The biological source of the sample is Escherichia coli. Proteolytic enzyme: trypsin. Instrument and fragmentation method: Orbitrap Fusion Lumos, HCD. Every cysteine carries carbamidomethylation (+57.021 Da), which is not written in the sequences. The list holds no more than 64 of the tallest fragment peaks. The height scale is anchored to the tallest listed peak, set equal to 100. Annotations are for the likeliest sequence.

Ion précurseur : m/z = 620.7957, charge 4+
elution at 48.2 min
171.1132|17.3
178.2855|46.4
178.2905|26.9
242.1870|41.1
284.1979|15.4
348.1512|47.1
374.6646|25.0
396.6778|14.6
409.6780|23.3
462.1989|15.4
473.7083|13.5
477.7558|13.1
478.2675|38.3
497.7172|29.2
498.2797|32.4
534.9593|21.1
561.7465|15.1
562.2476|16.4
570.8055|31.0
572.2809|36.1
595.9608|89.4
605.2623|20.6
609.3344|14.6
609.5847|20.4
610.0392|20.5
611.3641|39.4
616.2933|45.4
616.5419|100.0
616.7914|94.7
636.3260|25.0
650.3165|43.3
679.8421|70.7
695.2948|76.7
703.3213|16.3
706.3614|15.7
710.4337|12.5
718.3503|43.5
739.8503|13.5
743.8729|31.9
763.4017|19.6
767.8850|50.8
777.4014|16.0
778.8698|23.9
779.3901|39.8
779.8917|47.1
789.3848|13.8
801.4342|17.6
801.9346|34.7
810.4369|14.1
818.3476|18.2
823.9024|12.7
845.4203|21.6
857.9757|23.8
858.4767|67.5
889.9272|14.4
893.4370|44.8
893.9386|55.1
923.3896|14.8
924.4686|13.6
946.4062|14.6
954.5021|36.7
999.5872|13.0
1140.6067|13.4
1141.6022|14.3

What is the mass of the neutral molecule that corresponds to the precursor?
2479.154 Da, i.e. (m/z − 1.00728) × 4.

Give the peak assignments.
498.28 y(4); 611.36 y(5); 710.43 y(6); 954.50 y(8); 477.76 y(8)^2; 1140.61 y(10); 570.81 y(10)^2; 636.33 y(11)^2; 679.84 y(12)^2; 743.87 y(13)^2; 779.39 y(14)^2; 893.44 y(16)^2; 595.96 y(16)^3; 695.29 b(6); 348.15 b(6)^2; 396.68 b(7)^2; 923.39 b(8); 462.20 b(8)^2; 497.72 b(9)^2; 561.75 b(10)^2; 605.26 b(11)^2; 616.29 p-H2O^4; 616.54 p-NH3^4; 562.25 b(10)^2 isotope; 616.79 p-NH3^4 isotope; 779.89 y(14)^2 isotope; 893.94 y(16)^2 isotope; 1141.60 y(10) isotope

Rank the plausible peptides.
- CPQHATPMAQSMSVDEVLSHVR | near certain

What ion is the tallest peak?
Ion p-NH3^4 is the peak at m/z 616.5419: the whole peptide after loss of ammonia.